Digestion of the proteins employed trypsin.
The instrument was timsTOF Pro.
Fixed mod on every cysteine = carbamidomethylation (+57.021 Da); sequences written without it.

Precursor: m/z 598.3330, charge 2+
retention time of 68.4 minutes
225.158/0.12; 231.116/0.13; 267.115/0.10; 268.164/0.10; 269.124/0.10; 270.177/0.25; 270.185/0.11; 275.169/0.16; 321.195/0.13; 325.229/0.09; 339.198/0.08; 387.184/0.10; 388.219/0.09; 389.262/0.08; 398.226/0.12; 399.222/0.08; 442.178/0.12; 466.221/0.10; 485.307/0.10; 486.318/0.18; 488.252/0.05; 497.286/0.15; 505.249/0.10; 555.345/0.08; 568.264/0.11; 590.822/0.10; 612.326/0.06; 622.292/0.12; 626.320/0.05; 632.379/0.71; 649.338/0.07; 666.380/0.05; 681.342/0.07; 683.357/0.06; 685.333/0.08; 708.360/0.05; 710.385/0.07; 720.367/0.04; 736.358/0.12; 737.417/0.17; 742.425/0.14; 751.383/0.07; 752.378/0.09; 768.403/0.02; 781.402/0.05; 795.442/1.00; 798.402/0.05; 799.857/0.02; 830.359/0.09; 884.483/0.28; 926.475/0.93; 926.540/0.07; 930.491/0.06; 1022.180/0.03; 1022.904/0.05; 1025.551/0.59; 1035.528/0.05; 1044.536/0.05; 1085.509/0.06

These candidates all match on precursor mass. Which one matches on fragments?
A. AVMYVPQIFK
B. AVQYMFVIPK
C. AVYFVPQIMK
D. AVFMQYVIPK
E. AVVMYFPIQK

Candidate E: AVVMYFPIQK. Tally of matched b and y ions: 2 for A, 1 for B, 1 for C, 1 for D and 8 for E.

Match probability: 99%
Assigned peaks:
- 275.169: y2
- 485.307: y4
- 632.379: y5
- 795.442: y6
- 398.226: y6(2+)
- 926.475: y7
- 1025.551: y8
- 270.185: b3
- 231.116: internal-VM
- 442.178: internal-MYF